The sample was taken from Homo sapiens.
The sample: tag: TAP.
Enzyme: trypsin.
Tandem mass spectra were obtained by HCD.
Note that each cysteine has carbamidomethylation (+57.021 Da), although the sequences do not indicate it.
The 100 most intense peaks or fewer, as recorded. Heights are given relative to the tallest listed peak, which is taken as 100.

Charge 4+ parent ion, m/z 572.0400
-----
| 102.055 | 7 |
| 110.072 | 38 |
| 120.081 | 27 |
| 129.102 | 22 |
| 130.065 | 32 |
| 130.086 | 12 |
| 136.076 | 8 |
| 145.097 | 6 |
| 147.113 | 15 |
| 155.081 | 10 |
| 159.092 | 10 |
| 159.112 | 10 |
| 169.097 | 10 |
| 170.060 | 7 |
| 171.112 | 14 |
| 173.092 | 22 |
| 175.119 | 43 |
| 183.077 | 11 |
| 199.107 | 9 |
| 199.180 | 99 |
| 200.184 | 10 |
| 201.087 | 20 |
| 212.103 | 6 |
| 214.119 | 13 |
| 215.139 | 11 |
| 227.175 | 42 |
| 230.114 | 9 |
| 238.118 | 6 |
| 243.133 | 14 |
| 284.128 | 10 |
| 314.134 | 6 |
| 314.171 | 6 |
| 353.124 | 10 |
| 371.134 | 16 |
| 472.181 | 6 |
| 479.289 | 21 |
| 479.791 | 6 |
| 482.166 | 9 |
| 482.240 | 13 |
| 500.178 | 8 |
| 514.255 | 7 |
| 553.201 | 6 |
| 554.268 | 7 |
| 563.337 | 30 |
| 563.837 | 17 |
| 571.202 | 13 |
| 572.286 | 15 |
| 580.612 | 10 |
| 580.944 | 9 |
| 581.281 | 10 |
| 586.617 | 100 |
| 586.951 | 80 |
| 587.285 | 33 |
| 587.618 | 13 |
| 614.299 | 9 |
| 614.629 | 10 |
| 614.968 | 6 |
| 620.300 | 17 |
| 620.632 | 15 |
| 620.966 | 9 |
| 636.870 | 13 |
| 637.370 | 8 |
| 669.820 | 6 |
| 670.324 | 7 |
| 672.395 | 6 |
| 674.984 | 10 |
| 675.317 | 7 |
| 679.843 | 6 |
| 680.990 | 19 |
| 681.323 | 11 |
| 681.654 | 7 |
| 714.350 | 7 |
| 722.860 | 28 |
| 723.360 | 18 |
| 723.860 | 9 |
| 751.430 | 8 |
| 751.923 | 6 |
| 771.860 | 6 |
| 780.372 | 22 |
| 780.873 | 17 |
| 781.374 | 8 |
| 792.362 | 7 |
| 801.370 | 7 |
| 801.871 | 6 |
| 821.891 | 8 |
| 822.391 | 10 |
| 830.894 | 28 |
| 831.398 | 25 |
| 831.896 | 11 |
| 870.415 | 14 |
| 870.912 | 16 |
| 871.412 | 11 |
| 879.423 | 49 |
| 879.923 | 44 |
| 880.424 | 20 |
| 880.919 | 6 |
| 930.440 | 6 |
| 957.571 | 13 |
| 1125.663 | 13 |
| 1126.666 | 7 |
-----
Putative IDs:
#1 LLEATPTDSCGYFRETIRR (0.99)
PTMs: only the fixed ones | Calculated mass: 2284.1270 Da | Precursor mass error: +1.7 ppm | Share of listed intensity explained: 63% | Bond coverage: 7 of 18 | Source protein: Mitogen-activated protein kinase kinase kinase 6 (MAP3K6, O95382) | Protein's organism: Homo sapiens | Stretches of unproven order: E3-A4, S9-R18
Ions assigned: 175.119 y(1) +R | 722.860 y(11)^2 | 482.240 y(11)^3 | 780.372 y(12)^2 +D | 830.894 y(13)^2 +T | 554.268 y(13)^3 | 879.423 y(14)^2 +P | 586.617 y(14)^3 | 620.300 y(15)^3 +T | 227.175 b(2) +LL | 714.350 y(11)-17^2 | 771.860 y(12)-17^2 | 821.891 y(13)-18^2 | 822.391 y(13)-17^2 | 870.415 y(14)-18^2 | 199.180 a(2) | 145.097 AT-28 internal | 155.081 AT-18 internal | 171.112 TP-28 internal | 173.092 AT internal | 183.077 EA-18 internal | 199.107 TP internal | 201.087 EA internal | 215.139 TI internal | 243.133 LE internal | 314.134 PTD internal | 314.171 LEA internal | 102.055 immonium E | 120.081 immonium F | 136.076 immonium Y | 200.184 a(2) isotope | 586.951 y(14)^3 isotope | 587.285 y(14)^3 2nd isotope | 587.618 y(14)^3 3rd isotope | 620.632 y(15)^3 isotope | 620.966 y(15)^3 2nd isotope | 723.360 y(11)^2 isotope | 723.860 y(11)^2 2nd isotope | 780.873 y(12)^2 isotope | 781.374 y(12)^2 2nd isotope | 831.398 y(13)^2 isotope | 831.896 y(13)^2 2nd isotope | 870.912 y(14)-18^2 isotope | 871.412 y(14)-18^2 2nd isotope | 879.923 y(14)^2 isotope | 880.424 y(14)^2 2nd isotope | 880.919 y(14)^2 3rd isotope